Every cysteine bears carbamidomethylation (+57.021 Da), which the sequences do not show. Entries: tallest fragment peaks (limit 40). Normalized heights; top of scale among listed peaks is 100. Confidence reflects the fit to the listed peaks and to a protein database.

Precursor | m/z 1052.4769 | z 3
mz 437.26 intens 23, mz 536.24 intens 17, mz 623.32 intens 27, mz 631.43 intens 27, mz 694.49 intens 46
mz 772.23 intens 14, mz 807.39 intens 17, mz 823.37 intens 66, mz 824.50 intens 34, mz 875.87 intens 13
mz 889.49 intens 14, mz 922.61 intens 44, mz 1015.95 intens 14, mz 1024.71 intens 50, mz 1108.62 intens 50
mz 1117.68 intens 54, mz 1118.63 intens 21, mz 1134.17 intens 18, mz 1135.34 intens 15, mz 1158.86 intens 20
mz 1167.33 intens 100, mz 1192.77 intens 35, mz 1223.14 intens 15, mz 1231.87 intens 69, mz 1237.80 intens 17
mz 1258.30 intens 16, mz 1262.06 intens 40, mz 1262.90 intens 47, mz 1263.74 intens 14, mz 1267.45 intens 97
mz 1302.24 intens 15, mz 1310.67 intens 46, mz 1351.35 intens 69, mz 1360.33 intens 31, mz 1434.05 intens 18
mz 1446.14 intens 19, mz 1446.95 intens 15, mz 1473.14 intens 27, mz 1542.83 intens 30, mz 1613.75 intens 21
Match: ALYMHCLPADITGVSCEEGEVEASVFDR
Certainty: probable, 90%
Modifications: only the fixed ones
Elemental formula: C134H207N35O47S3
Theoretical neutral mass: 3154.4046 Da
Precursor mass error: +1.4 ppm
Bond coverage: 11 of 27
Precursor neutral mass: 3154.409 Da
Identified fragments:
- y3 +FDR, 437.26
- y4 +V, 536.24
- y5 +S, 623.32
- y6 +A, 694.49
- y7 +E, 823.37
- y8 +V, 922.61
- y10 +GE, 1108.62
- y11 +E, 1237.80
- y14 +SCE, 1613.75
- y14(2+), 807.39
- y21(2+), 1134.17
- b7, 889.49
- b14(2+), 772.23
- b18(2+), 1024.71
- b20(2+) +GE, 1117.68
- b21(2+) +V, 1167.33
- b22(2+) +E, 1231.87
- b23(2+) +A, 1267.45
- b24(2+) +S, 1310.67
- b25(2+) +V, 1360.33
- b26(2+) +F, 1434.05
- b23-18(2+), 1258.30
- b25-18(2+), 1351.35
- b14 or y27(2+), 1542.83
- y7 iso1, 824.50

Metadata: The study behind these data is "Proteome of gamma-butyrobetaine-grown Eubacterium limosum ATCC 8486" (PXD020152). Source species: Eubacterium limosum. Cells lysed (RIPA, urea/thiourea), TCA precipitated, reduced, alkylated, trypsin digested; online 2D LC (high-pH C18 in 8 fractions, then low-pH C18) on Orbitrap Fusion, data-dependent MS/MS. Sample details: strain: ATCC 8486; genome: CP019962.1; material: cells; treatment: gamma-butyrobetaine as growth substrate; dose: 50 mM; medium: defined anaerobic low salt medium. Protein digestion was performed with trypsin. Instrument used: Orbitrap Fusion. The fragment scans are low resolution (about ±0.5 m/z).